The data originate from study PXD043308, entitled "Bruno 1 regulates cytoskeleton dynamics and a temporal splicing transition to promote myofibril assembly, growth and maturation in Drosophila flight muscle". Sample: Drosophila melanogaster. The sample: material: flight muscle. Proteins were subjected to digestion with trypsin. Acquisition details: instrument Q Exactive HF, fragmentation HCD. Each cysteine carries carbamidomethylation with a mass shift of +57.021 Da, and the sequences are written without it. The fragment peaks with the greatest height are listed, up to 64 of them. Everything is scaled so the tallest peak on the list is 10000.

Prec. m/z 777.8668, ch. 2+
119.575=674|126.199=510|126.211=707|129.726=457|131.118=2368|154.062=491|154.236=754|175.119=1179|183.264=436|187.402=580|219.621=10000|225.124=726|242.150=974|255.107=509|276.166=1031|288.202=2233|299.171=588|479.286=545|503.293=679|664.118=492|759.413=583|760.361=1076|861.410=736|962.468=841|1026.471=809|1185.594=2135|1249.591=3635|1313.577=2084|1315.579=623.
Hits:
#1 IQGTETQM[Oxidation]M[Oxidation]QVTR (confidence 0.99)
Modifications: oxidation on M8 and oxidation on M9
Intensity explained: 33%
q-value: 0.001
Neutral mass: 1553.719 Da
Peak annotations: y(1) at 175.12, b(2)-17 at 225.12, b(2) at 242.15, y(2) at 276.17, b(3) at 299.17, y(4) at 503.29, y(8)-64 at 962.47, y(8) at 1026.47, y(11)-64 at 1249.59, y(11) at 1313.58